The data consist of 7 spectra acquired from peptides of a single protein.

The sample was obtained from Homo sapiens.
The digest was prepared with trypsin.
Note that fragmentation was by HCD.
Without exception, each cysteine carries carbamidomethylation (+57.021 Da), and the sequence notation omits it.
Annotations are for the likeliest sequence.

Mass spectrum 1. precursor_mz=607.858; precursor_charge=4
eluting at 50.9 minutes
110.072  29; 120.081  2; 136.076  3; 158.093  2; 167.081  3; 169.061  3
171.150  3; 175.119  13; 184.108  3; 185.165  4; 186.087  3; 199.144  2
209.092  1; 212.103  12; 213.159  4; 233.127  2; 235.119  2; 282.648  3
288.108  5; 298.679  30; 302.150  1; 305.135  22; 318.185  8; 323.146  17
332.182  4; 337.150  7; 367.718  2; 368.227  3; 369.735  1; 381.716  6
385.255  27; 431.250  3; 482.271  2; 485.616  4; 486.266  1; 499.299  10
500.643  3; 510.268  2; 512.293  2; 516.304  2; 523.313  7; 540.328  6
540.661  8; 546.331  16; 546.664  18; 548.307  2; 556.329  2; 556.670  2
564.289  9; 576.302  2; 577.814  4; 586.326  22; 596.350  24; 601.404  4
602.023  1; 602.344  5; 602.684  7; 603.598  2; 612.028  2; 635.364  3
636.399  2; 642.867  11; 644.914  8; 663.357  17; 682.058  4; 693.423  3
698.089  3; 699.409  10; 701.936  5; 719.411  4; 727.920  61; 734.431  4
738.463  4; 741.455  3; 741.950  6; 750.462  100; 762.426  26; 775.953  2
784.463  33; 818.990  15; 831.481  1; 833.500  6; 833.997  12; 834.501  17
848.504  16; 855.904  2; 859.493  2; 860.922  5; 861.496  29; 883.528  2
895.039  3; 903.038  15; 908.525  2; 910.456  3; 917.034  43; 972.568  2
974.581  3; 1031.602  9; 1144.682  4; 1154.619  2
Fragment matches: 110.072 (imm(H)), 158.093 (y1-NH3), 171.150 (internal-VV-CO), 175.119 (y1), 184.108 (internal-PN-CO), 185.165 (internal-VL-CO), 186.087 (internal-GQ), 199.144 (internal-VV), 209.092 (b2), 212.103 (internal-PN), 213.159 (internal-VL), 235.119 (internal-HP), 282.648 (b5^2+), 298.679 (y5^2+), 323.146 (internal-GQH), 332.182 (b6^2+), 337.150 (b3), 368.227 (y3-NH3), 381.716 (b7^2+), 385.255 (y3), 431.250 (b8^2+), 482.271 (y4-NH3), 485.616 (y13^3+), 499.299 (y4), 516.304 (b10^2+), 556.329 (y15^3+), 564.289 (b5), 576.302 (internal-PRGQH), 577.814 (y10-NH3^2+), 586.326 (y10^2+), 596.350 (y5), 603.598 (p-NH3^4+), 635.364 (a6), 642.867 (y11^2+), 663.357 (b6), 682.058 (b19^3+), 698.089 (y19^3+), 699.409 (y12^2+), 719.411 (y13-NH3^2+), 727.920 (y13^2+), 734.431 (a7), 762.426 (b7), 833.500 (a8), 833.997 (y15^2+), 834.501 (y15^2+ isotope), 848.504 (b16^2+), 861.496 (b8), 883.528 (y16^2+), 908.525 (b17-NH3^2+), 917.034 (b17^2+), 974.581 (b9), 1031.602 (b10), 1144.682 (b11), 1154.619 (y10-NH3)
Suggested sequence: (-17.03)-QPQARVVVLGLLPRGQHPNPLR
Certainty: very high, 99%

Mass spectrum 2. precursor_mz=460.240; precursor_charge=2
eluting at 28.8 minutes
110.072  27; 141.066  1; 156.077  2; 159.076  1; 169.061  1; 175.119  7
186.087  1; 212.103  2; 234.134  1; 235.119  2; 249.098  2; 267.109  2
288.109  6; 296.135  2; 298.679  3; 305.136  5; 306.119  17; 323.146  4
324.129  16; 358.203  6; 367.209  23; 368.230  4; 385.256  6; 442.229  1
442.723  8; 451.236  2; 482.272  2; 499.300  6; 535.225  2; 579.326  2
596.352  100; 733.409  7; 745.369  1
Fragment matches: 110.072 (imm(H)), 159.076 (a2), 169.061 (b2-H2O), 175.119 (y1), 212.103 (internal-PN), 235.119 (internal-HP), 267.109 (internal-Q(+0.98)H), 296.135 (a3), 298.679 (y5^2+), 306.119 (b3-H2O), 324.129 (b3), 367.209 (y6^2+), 368.230 (y3-NH3), 385.256 (y3), 451.236 (p-H2O^2+), 482.272 (y4-NH3), 499.300 (y4), 535.225 (b5), 579.326 (y5-NH3), 596.352 (y5), 733.409 (y6), 745.369 (b7)
Suggested sequence: GQ(+0.98)HPNPLR
Certainty: very high, 99%

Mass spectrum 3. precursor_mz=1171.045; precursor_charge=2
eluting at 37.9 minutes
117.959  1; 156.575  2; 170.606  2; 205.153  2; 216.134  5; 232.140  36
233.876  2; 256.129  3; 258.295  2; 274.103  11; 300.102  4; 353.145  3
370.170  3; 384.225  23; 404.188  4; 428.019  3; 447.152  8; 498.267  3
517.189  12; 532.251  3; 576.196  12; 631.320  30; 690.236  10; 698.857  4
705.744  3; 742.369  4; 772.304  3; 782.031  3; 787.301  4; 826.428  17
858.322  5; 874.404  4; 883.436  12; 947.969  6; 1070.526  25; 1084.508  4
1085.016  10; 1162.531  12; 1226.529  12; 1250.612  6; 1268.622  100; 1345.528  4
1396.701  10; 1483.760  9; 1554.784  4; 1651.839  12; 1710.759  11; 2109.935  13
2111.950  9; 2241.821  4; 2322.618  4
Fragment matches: 216.134 (internal-SK), 232.140 (y2), 256.129 (internal-PAS), 274.103 (internal-SGE), 300.102 (b3-H2O), 370.170 (internal-NPAS), 384.225 (internal-PASK), 404.188 (y4), 447.152 (b4), 532.251 (y5), 576.196 (b5), 631.320 (y6), 690.236 (b6), 698.857 (y13^2+), 742.369 (y14^2+), 787.301 (b7), 826.428 (y16^2+), 858.322 (b8), 874.404 (y8), 883.436 (y17^2+), 947.969 (y18^2+), 1070.526 (y10), 1084.508 (y21^2+), 1085.016 (y21^2+ isotope), 1162.531 (p-NH3^2+), 1250.612 (y12-H2O), 1268.622 (y12), 1396.701 (y13), 1483.760 (y14), 1554.784 (y15), 1651.839 (y16), 1710.759 (b16), 2109.935 (b20)
Suggested sequence: (+42.01)-MSGEENPASKPTPVQDVQGDGR
Certainty: very high, 99%

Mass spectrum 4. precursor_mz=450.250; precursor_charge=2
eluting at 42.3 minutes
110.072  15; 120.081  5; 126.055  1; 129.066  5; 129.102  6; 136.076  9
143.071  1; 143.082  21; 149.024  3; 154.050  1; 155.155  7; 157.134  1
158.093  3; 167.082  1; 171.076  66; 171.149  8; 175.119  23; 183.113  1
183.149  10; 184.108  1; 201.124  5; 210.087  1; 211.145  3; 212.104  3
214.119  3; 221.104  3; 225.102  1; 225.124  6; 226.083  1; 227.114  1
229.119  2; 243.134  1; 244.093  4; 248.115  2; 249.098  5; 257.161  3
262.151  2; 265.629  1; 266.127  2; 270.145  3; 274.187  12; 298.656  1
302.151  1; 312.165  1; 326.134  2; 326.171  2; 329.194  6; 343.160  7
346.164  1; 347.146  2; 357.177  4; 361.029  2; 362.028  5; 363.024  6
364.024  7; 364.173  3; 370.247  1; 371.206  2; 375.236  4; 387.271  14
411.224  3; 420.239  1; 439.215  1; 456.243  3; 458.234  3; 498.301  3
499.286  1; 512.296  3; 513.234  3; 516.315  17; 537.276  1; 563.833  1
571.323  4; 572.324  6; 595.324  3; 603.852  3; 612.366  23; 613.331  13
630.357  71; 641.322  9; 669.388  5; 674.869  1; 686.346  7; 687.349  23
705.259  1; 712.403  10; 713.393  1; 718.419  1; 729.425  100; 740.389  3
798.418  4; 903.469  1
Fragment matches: 143.082 (a1), 158.093 (y1-NH3), 171.076 (b1), 175.119 (y1), 214.119 (internal-VN), 225.124 (internal-EL-H2O), 226.083 (internal-NE-H2O), 243.134 (internal-EL), 244.093 (internal-NE), 257.161 (y2-NH3), 270.145 (b2), 274.187 (y2), 343.160 (internal-VNE), 357.177 (internal-NEL), 370.247 (y3-NH3), 387.271 (y3), 456.243 (internal-VNEL), 498.301 (y4-H2O), 499.286 (y4-NH3), 513.234 (b4), 516.315 (y4), 613.331 (y5-NH3), 630.357 (y5), 712.403 (y6-NH3), 729.425 (y6)
Suggested sequence: (+42.01)-QVNELVR
Certainty: very high, 99%

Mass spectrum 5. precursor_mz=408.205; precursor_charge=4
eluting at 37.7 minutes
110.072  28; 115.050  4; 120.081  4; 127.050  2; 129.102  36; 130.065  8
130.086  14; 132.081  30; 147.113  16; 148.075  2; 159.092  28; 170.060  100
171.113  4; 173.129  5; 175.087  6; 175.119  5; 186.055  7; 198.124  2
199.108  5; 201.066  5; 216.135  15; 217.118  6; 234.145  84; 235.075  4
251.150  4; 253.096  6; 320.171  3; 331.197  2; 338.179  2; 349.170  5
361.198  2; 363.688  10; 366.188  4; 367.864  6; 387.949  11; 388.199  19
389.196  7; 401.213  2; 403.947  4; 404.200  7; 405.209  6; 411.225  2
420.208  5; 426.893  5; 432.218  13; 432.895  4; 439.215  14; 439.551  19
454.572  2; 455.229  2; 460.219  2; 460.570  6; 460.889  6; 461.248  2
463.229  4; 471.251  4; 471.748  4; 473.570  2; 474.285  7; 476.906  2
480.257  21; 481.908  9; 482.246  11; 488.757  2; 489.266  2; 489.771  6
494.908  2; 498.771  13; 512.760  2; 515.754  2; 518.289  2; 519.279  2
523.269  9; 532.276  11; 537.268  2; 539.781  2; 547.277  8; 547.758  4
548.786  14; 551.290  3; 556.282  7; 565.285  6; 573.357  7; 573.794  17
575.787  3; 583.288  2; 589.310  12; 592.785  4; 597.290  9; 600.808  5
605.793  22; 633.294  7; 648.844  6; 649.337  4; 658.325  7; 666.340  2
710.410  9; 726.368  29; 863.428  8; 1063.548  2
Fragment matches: 110.072 (imm(H)), 120.081 (imm(F)), 129.102 (y1-H2O), 130.086 (y1-NH3), 147.113 (y1), 159.092 (imm(W)), 175.087 (y3^2+), 216.135 (y2-H2O), 217.118 (y2-NH3), 234.145 (y2), 320.171 (internal-SLH-H2O), 338.179 (internal-SLH), 349.170 (y3), 366.188 (y9^3+), 403.947 (p-NH3^4+), 404.200 (b9^3+), 420.208 (y4), 432.895 (y11^3+), 471.251 (y8-H2O^2+), 471.748 (y8-NH3^2+), 480.257 (y8^2+), 481.908 (y12^3+), 482.246 (y12^3+ isotope), 519.279 (y5), 539.781 (y9-H2O^2+), 547.758 (b8-NH3^2+), 548.786 (y9^2+), 597.290 (b9-NH3^2+), 605.793 (b9^2+), 648.844 (y11^2+), 666.340 (y6)
Suggested sequence: WM(+15.99)SLHHRFVADSK
Certainty: very high, 99%

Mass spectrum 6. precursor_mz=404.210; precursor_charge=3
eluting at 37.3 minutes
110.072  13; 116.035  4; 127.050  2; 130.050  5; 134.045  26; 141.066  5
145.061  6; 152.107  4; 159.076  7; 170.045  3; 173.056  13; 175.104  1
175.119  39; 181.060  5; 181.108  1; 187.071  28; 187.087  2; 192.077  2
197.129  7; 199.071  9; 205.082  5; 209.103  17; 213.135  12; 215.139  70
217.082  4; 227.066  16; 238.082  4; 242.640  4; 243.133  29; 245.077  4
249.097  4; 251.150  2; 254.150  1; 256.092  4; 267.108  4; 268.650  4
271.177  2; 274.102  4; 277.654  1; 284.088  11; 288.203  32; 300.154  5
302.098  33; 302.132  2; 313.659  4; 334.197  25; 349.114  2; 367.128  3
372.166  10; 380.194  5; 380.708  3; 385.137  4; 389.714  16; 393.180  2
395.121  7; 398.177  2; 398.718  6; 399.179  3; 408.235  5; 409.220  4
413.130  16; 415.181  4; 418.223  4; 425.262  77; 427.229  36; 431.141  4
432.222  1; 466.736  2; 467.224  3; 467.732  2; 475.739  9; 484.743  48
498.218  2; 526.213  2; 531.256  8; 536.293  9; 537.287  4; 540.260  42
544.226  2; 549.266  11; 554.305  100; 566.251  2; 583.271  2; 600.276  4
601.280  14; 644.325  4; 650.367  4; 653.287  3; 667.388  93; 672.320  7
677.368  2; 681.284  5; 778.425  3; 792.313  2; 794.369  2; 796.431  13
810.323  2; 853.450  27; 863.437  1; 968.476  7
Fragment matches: 110.072 (imm(H)), 145.061 (internal-N(+0.98)G-CO), 159.076 (internal-GE-CO), 173.056 (internal-N(+0.98)G), 175.119 (y1), 187.071 (internal-GE), 213.135 (y3^2+), 215.139 (a2), 217.082 (internal-EN(+0.98)-CO), 227.066 (internal-EN(+0.98)-H2O), 243.133 (b2), 245.077 (internal-EN(+0.98)), 249.097 (internal-EH-H2O), 251.150 (internal-HI), 267.108 (internal-EH), 268.650 (y4-H2O^2+), 271.177 (y2-NH3), 277.654 (y4^2+), 284.088 (internal-EN(+0.98)G-H2O), 288.203 (y2), 300.154 (internal-GEL), 302.098 (internal-EN(+0.98)G), 334.197 (y5^2+), 380.194 (internal-LEH), 389.714 (y6-H2O^2+), 398.718 (y6^2+), 408.235 (y3-NH3), 415.181 (b4), 418.223 (y7-H2O^2+), 425.262 (y3), 427.229 (y7^2+), 431.141 (internal-EN(+0.98)GE), 475.739 (y8-H2O^2+), 484.743 (y8^2+), 526.213 (b5-H2O), 536.293 (y4-H2O), 540.260 (y9-H2O^2+), 544.226 (b5), 549.266 (y9^2+), 554.305 (y4), 650.367 (y5-NH3), 667.388 (y5), 778.425 (y6-H2O), 796.431 (y6), 853.450 (y7), 968.476 (y8)
Suggested sequence: LEN(+0.98)GELEHIR
Certainty: high, 90%

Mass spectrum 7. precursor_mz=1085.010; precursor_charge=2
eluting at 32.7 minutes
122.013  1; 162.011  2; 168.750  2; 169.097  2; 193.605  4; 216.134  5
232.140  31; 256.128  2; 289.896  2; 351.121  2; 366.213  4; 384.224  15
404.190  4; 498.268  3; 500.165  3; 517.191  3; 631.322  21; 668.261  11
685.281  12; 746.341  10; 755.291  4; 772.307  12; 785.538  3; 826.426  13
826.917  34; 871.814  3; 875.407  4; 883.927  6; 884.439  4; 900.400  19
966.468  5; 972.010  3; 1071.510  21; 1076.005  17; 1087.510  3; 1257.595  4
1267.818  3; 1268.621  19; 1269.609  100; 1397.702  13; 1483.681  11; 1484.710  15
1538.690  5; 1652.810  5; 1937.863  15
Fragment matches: 169.097 (internal-PA), 216.134 (internal-SK), 232.140 (y2), 256.128 (internal-PAS), 384.224 (internal-PASK), 404.190 (y4), 500.165 (b5-NH3), 517.191 (b5), 631.322 (y6), 668.261 (b7-NH3), 685.281 (b7), 746.341 (y7), 755.291 (b8-NH3), 772.307 (b8), 826.917 (y16^2+), 875.407 (y17-NH3^2+), 883.927 (y17^2+), 900.400 (b9), 1071.510 (y10), 1076.005 (p-H2O^2+), 1269.609 (y12), 1397.702 (y13), 1484.710 (y14), 1538.690 (b15), 1652.810 (y16), 1937.863 (b19)
Suggested sequence: SGEENPASKPTPVQ(+0.98)DVQGDGR
Certainty: very high, 99%

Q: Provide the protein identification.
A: Platelet-activating factor acetylhydrolase IB subunit alpha1 (PAFAH1B3, Q15102).

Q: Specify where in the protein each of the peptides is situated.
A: MSGEENPASKPTPVQDVQGDGR (1-22), SGEENPASKPTPVQDVQGDGR (2-22), WMSLHHRFVADSK (23-35), LENGELEHIR (84-93), QPQARVVVLGLLPRGQHPNPLR (128-149), GQHPNPLR (142-149), QVNELVR (154-160).

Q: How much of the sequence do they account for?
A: The covered part amounts to 74 of 231 residues (32%).